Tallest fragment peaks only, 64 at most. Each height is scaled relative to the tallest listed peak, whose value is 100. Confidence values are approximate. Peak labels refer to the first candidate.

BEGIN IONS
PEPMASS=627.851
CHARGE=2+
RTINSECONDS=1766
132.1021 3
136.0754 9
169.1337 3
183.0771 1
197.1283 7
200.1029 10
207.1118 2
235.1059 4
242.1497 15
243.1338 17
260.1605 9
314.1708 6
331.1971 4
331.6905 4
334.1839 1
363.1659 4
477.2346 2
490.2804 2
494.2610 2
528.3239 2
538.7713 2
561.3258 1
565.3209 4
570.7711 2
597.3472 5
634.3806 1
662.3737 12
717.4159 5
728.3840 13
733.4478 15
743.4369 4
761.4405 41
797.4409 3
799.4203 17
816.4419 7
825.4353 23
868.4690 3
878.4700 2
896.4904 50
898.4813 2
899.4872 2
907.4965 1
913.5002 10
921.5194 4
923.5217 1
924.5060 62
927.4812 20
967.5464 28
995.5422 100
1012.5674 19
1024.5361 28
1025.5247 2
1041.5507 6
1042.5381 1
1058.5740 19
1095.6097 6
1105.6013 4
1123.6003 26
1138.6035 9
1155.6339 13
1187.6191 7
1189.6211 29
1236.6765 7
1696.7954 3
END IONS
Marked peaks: 995.5422 -> b9, 924.5060 -> b8, 761.4405 -> b7, 967.5464 -> a9, 1123.6003 -> b10, 1058.5740 -> y9, 243.1338 -> y2-NH3, 242.1497 -> y2-H2O, 733.4478 -> a7, 1155.6339 -> y10, 662.3737 -> b6, 200.1029 -> int AQ, 260.1605 -> y2, 1138.6035 -> y10-NH3, 136.0754 -> imm. Y, 197.1283 -> b2, 1095.6097 -> a10, 314.1708 -> y3-NH3, 1041.5507 -> y9-NH3, 921.5194 -> y8, 235.1059 -> int YA, 363.1659 -> int YAQ, 331.6905 -> b6++, 743.4369 -> b7-H2O, 331.1971 -> y3, 132.1021 -> y1, 169.1337 -> a2, 477.2346 -> y4-NH3, 207.1118 -> int YA-CO, 494.2610 -> y4, 561.3258 -> b5, 634.3806 -> a6, 334.1839 -> b3
What it could be:
1. VPHRATVYAQL: confident
Elemental formula: C57H91N17O15 | Monoisotopic mass: 1253.6881 Da | Explained intensity: 62% | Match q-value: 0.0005 | Protein's organism: Homo sapiens

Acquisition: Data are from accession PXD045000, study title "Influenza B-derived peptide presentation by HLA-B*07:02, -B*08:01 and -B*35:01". Organism(s): Homo sapiens. The study identifies influenza B virus peptides presented by HLA-B*07:02, -B*08:01 and -B*35:01, using C1R B-lymphoblastoid cells transfected with each allele, infected with influenza B or left uninfected, and profiling HLA class I immunopeptidomes. This deposit holds the uninfected C1R.B*07:02 and C1R.B*35:01 samples, each split into 9 peptide fraction pools. Recorded for this sample: strain: C1R.B*07:02; material: B-lymphoblastoid cells; genotype: transfected with HLA-B*07:02; treatment: uninfected; extract: HLA class I peptides immunopurified with W6/32 antibody; fraction: pool 5. The spectra come from peptides that were not subjected to protease digestion. Tandem mass spectra were obtained on Q Exactive.